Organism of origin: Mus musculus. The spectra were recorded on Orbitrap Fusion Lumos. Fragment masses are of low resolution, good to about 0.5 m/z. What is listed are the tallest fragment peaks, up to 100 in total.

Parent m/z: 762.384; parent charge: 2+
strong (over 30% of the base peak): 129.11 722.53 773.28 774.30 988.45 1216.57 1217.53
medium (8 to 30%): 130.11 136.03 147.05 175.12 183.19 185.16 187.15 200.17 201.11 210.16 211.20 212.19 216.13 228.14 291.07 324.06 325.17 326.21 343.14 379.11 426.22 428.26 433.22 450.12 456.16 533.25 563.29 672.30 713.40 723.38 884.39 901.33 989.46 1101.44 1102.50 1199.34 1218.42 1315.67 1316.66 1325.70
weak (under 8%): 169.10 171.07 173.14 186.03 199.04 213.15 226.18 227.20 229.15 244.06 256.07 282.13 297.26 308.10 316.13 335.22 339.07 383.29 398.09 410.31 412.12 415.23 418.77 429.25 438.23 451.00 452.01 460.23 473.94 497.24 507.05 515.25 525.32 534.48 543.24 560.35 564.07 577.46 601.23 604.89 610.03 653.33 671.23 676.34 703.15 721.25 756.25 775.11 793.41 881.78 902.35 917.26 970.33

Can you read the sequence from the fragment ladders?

Taking the precursor at m/z 762.384 with its charge of 2+, we get a neutral mass of 1522.753 Da.

y ladder (C-terminus first), start = water + proton (19.018):
y1 175.12: +156.10 = R
y3 379.11: +203.99 = a gap consistent with C + T, or F + G, or G + M(+15.99)
y4 450.12: +71.01 = A
y5 563.29: +113.17 = L/I
y6 676.34: +113.05 = L/I
y7 773.28: +96.94 = P
y8 901.33: +128.05 = K/Q
Step from the final y ion to the whole peptide (MH+): 622.43 = residues left unassigned

b series from the N-terminal end, starting value H+ (1.007):
b2 228.14: +227.13 = a gap consistent with A + R, or K/Q + V, or L/I + N
b3 343.14: +115.00 = D
b4 456.16: +113.02 = L/I

Joining the ladders at b 456.16 and y 901.33: 167.28 = residues left unassigned

Reading, N- to C-terminus: <227.13>DL<167.28>(K/Q)PLLA<203.99>R (unresolved stretches are given as masses). Mass does not tell L from I, so L stands for either.

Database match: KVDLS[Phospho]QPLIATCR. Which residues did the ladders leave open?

KV weighs 227.163, for the gap of 227.13.
S[Phospho] weighs 166.998, for the gap of 167.28.
TC weighs 204.057, for the gap of 203.99.
Peptide mass: 1522.758 Da (calculated).

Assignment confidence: 99%
Assigned peaks: 175.12 -> y1; 200.17 -> a2; 210.16 -> b2-H2O; 211.20 -> b2-NH3; 228.14 -> b2; 325.17 -> b3-H2O; 326.21 -> b3-NH3; 343.14 -> b3; 379.11 -> y3; 428.26 -> a4; 438.23 -> b4-H2O; 450.12 -> y4; 451.00 -> y4 isotope; 456.16 -> b4; 525.32 -> b5-H3PO4; 563.29 -> y5; 653.33 -> b6-H3PO4; 676.34 -> y6; 713.40 -> prec-H3PO4^2+; 756.25 -> y7-NH3; 773.28 -> y7; 774.30 -> y7 isotope; 884.39 -> y8-NH3; 901.33 -> y8; 902.35 -> y8 isotope; 970.33 -> y9-H3PO4